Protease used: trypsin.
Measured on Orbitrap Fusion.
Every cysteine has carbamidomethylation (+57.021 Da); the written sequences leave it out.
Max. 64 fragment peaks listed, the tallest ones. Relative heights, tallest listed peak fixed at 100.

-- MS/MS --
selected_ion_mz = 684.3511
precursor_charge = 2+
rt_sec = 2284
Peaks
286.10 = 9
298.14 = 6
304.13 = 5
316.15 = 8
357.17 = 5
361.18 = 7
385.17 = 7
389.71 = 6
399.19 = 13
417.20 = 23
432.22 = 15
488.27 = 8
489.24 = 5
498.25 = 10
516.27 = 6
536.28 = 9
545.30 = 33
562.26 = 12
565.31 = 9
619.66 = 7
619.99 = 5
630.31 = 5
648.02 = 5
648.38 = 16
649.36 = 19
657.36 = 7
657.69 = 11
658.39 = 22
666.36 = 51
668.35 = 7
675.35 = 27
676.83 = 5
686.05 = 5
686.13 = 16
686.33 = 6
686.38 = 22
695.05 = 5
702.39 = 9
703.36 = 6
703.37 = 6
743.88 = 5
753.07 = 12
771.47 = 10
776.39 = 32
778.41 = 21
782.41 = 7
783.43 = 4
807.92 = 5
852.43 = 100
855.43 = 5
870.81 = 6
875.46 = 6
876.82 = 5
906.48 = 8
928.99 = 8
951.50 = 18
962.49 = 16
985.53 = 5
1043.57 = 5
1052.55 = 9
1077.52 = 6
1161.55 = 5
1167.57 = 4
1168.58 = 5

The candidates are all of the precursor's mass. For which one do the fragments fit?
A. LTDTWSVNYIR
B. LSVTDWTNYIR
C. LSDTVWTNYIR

The answer is C. Matched b and y ion counts: 1 for A, 5 for B and 9 for C.

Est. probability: 0.99
Assignments: 852.43 (y6), 666.36 (y5), 675.35 (parent-H2O++), 417.20 (b4), 951.50 (y7), 399.19 (b4-H2O), 498.25 (b5-H2O), 565.31 (y4), 1052.55 (y8), 488.27 (a5), 316.15 (b3), 516.27 (b5), 298.14 (b3-H2O), 1168.58 (y9 isotope), 1167.57 (y9)